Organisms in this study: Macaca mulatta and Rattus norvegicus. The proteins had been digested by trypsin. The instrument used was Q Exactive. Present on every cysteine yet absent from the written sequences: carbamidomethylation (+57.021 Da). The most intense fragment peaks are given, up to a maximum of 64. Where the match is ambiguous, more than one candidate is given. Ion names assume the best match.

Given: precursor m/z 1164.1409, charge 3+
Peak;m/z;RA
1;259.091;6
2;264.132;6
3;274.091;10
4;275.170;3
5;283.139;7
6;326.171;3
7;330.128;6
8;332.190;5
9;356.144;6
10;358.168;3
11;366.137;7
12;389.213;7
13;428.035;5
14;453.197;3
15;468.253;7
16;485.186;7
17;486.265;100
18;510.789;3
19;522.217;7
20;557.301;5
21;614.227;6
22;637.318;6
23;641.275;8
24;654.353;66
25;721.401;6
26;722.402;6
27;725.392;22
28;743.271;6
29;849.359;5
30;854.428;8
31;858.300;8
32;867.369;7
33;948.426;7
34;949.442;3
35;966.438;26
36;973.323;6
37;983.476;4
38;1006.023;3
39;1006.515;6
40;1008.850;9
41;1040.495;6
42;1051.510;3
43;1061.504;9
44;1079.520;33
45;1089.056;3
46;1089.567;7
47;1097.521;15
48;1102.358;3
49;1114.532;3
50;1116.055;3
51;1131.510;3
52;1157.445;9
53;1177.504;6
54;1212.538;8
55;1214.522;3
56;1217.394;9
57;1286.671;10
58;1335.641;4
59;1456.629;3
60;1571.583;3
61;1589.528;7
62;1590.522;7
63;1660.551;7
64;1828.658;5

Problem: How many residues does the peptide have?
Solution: Number of residues: 33.

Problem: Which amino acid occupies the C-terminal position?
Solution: Lysine, i.e. K.

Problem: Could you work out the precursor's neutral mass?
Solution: The expression (m/z − 1.00728) × 3 evaluates to 3489.401 Da.

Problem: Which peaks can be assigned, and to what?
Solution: {"259.091": "int. EE", "275.170": "y3", "283.139": "int. APGG", "326.171": "int. PEV", "330.128": "b3", "332.190": "y4", "356.144": "int. PEE", "389.213": "y5", "485.186": "int. PEEE", "486.265": "y6", "557.301": "y7", "614.227": "int. PEEEE", "641.275": "b6-H3PO4", "654.353": "y8", "725.392": "y9", "743.271": "int. PEEEEE", "854.428": "y10", "867.369": "b8-H3PO4", "966.438": "b9-H3PO4", "983.476": "y11", "1040.495": "y12", "1079.520": "b10-H3PO4", "1097.521": "y13", "1157.445": "y23++", "1177.504": "b10", "1212.538": "y14", "1456.629": "y16"}

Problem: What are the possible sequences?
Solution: EAELES[+79.9663]PEVIPEEEEEDDEDGGEEAPAPGGAGK
Estimated confidence: 99%

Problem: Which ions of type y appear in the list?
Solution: y3, y4, y5, y6, y7, y8, y9, y10, y11, y12, y13, y14, y16 and y23.